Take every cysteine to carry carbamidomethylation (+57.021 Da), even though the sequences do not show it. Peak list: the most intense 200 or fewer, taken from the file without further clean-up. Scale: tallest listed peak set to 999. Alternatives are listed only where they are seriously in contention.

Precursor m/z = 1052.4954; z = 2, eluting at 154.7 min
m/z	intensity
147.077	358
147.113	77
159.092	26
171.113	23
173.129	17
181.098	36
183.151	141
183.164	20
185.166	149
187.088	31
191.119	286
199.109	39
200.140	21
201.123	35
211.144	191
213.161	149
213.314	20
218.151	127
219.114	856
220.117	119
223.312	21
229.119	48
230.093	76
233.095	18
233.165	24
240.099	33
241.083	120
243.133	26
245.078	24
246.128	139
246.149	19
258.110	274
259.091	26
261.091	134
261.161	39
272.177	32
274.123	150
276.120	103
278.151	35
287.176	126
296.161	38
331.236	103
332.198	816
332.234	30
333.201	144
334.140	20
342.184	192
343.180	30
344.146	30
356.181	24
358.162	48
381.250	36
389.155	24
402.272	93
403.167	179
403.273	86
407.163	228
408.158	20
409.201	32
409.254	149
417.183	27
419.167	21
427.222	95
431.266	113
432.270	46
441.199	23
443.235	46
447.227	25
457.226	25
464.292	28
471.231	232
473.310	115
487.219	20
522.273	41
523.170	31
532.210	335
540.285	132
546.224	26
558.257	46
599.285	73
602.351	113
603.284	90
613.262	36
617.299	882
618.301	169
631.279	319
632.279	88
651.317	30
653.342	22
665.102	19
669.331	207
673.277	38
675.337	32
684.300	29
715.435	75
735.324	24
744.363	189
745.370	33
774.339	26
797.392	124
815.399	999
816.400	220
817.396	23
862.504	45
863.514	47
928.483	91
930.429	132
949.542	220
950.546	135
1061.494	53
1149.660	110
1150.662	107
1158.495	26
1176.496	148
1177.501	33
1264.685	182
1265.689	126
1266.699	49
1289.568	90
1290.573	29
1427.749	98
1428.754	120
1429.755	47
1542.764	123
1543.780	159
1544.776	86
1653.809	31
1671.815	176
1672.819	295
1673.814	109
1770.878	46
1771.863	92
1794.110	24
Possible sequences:
1) CIEEVLADMDIPTPIMEQ, 99%
Mods: only the fixed ones; Calculated monoisotopic mass: 2102.9574 Da; Precursor mass error: +8.9 ppm; Matched intensity: 45%; Bonds covered: 13 of 17; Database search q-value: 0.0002
Fragment ions:
147.077  y1
246.128  a2
258.110  y2-H2O
259.091  y2-NH3
274.123  b2
276.120  y2
278.151  int PTP-H2O
296.161  int PTP
342.184  int PIM
358.162  int EEV
389.155  y3-H2O
403.167  b3
407.163  y3
427.222  int DIPT
443.235  int TPIM
471.231  int PIME
532.210  b4
540.285  int PTPIM
599.285  y5-H2O
603.284  a5
613.262  b5-H2O
617.299  y5
618.301  y5 13C
631.279  b5
632.279  b5 13C
669.331  int PTPIME
744.363  b6
745.370  b6 13C
797.392  b7-H2O
815.399  b7
816.400  b7 13C
817.396  b7 13C2
928.483  y8
930.429  b8
1158.495  b10-H2O
1176.496  b10
1177.501  b10 13C
1289.568  b11
1290.573  b11 13C

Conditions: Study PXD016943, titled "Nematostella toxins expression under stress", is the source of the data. Taxonomy: Nematostella vectensis. Conditions of this sample: material: whole polyps (3 females pooled); strain: North Carolina population; treatment: control (20 °C, normal conditions). The peptides come from proteins digested with trypsin. Fragmentation: HCD; instrument: Q Exactive.